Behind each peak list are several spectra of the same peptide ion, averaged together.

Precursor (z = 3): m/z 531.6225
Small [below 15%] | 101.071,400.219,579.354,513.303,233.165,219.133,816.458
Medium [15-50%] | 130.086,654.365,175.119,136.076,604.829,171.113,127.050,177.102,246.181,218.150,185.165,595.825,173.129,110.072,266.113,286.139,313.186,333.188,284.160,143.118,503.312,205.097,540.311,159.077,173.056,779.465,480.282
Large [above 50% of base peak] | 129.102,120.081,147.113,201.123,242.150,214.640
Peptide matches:
#1 GDIVEGDKTVVYAVK - confident, 99%
Matched intensity: 39%
Bonds covered: 9 of 14
Protein: NAD-dependent dihydropyrimidine dehydrogenase subunit PreT (preT, P76440)
Taxon: Escherichia coli
Stretches of unproven order: G1-D2, G6-K8, T9-V10, Y12-A13
Peak assignments: [(129.102, "y1-H2O+"), (130.086, "y1-NH3+"), (136.076, "Y immonium"), (147.113, "y1+"), (173.056, "b2+"), (246.181, "y2+"), (286.139, "b3+"), (480.282, "y4+"), (540.311, "y10++"), (579.354, "y5+"), (595.825, "y11-H2O++"), (604.829, "y11++"), (654.365, "y12++"), (779.465, "y7+")]

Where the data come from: organism=Escherichia coli. Fragmentation used: HCD.